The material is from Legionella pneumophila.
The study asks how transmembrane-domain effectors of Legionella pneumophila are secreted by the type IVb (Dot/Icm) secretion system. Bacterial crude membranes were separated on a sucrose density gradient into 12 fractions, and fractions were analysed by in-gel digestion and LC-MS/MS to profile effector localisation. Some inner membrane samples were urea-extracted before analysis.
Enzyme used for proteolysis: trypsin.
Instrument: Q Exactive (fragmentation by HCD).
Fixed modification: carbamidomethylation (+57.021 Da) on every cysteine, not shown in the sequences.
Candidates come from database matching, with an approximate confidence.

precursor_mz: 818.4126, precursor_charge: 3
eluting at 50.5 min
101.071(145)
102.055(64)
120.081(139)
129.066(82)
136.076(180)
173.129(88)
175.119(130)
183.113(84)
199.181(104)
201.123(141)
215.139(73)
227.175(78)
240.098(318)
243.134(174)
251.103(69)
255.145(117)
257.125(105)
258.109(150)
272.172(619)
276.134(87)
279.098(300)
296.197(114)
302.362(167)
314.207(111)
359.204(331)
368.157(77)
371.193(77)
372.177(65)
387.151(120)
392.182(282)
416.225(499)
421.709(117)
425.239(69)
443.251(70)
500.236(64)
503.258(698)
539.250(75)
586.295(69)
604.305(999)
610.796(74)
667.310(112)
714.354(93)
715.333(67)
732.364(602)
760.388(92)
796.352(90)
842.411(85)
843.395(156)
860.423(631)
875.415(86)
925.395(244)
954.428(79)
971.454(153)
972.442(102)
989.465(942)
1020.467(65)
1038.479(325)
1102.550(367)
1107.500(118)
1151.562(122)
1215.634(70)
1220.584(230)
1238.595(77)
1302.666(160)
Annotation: 604.305 = y6 | 989.465 = y9 | 503.258 = y5 | 860.423 = y8 | 272.172 = y2 | 732.364 = y7 | 416.225 = y4 | 1102.550 = y10 | 359.204 = y3 | 1038.479 = b8 | 240.098 = QE-18 internal | 279.098 = b2 | 392.182 = b3 | 925.395 = b7 | 1220.584 = b10-18 | 136.076 = imm(Y) | 243.134 = EL internal | 1302.666 = y12 | 843.395 = y8-17 | 971.454 = y9-18 | 258.109 = QE internal | 101.071 = imm(Q) | 201.123 = IS internal | 120.081 = imm(F) | 175.119 = y1 | 1151.562 = b9 | 387.151 = QEE internal | 255.145 = y2-17 | 421.709 = y8-18^2 | 296.197 = LIS-18 internal | 667.310 = b5 | 314.207 = LIS internal | 257.125 = QQ internal | 199.181 = LI-28 internal | 972.442 = y9-17 | 714.354 = y7-18 | 796.352 = b6 | 173.129 = IS-28 internal | 276.134 = FQ internal | 842.411 = y8-18 | 183.113 = IS-18 internal | 227.175 = LI internal | 371.193 = IEQ internal | 1238.595 = b10 | 539.250 = b4 | 215.139 = EL-28 internal | 443.251 = ELIS internal | 1215.634 = y11 | 586.295 = y6-18 | 251.103 = a2 | 715.333 = y7-17 | 372.177 = EEL internal | 1020.467 = b8-18 | 102.055 = imm(E) | 500.236 = QEEL internal
Proposed sequence: YDLFQEELISLIEQQTSGSPR
Confidence: 99%
Theoretical neutral mass: 2452.2122 Da
Precursor error: +1.5 ppm
Explained intensity: 93%
Bond coverage: 19 of 20
Taxon: Legionella pneumophila
Order not fixed by the main ion series: Y1-D2